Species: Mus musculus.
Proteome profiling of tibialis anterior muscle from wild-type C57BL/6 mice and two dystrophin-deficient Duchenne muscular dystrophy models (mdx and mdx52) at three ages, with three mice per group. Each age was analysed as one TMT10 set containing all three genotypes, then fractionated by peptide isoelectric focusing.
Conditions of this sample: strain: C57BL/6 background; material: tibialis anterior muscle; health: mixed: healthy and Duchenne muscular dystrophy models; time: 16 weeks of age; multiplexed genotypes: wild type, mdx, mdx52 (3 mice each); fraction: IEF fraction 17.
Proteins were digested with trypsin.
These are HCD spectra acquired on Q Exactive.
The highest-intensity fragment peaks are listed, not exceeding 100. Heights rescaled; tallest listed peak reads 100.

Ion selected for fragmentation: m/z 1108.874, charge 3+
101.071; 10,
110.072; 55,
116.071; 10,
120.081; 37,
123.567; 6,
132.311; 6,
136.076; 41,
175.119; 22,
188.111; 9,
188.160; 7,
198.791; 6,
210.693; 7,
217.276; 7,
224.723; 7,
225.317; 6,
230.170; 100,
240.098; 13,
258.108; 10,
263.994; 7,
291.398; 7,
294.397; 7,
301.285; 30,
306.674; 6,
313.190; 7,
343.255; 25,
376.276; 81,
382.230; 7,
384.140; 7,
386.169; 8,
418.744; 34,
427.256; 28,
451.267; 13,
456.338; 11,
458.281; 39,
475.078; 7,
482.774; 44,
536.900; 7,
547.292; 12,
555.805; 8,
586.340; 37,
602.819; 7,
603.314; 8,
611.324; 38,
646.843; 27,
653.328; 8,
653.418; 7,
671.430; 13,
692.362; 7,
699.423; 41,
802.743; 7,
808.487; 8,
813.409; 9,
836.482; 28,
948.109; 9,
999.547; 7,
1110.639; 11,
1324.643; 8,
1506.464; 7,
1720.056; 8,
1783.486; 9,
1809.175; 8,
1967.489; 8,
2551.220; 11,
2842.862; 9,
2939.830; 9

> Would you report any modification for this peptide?
Yes: a TMT 6/10/11-plex tag on the N-terminus and oxidation on M15.

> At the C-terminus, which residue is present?
Arginine [R].

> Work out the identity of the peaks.
175.119 y1 +R
451.267 y3 +YI
653.328 y5 +SD
343.255 b1 +[TMT6plex]-I
458.281 b2 +D
586.340 b3 +Q
699.423 b4 +L
836.482 b5 +H
418.744 b5++
482.774 b6++ +Q
547.292 b7++ +E
611.324 b8++ +Q
646.843 b9++ +A
813.409 b12++ +FAD
671.430 a4
808.487 a5
240.098 internal QE-H2O
258.108 internal QE
386.169 internal QEQ
101.071 imm Q
110.072 imm H
120.081 imm F
136.076 imm Y
230.170 cleaved tag

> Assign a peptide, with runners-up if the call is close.
[TMT6plex]-IDQLHQEQAFADFYM[Oxidation]FSELLSDYIR
Match confidence: firm

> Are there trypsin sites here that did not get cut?
The peptide contains none.

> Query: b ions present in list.
b1, b2, b3, b4, b5, b6, b7, b8, b9 and b12.